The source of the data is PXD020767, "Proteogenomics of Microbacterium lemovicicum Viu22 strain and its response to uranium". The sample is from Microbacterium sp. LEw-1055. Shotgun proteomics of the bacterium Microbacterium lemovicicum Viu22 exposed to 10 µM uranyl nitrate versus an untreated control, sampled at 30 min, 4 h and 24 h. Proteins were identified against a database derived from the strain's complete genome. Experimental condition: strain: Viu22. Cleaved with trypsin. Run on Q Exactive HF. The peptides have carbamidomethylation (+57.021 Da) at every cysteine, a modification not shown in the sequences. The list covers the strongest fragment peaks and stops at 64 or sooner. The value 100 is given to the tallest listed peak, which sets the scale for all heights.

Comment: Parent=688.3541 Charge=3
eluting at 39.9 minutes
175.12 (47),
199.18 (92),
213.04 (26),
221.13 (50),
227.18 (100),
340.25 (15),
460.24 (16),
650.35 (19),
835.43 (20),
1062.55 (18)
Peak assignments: 175.12 -> y(1) +R, 650.35 -> y(6), 835.43 -> y(8) +NA, 227.18 -> b(2) +LL, 340.25 -> b(3) +I, 199.18 -> a(2)
First choice: LLILHEDHEQNASTSTVR (confidence 90%)
Modified residues: none
Calculated monoisotopic mass: 2062.0443 Da
Mass error: -1.9 ppm
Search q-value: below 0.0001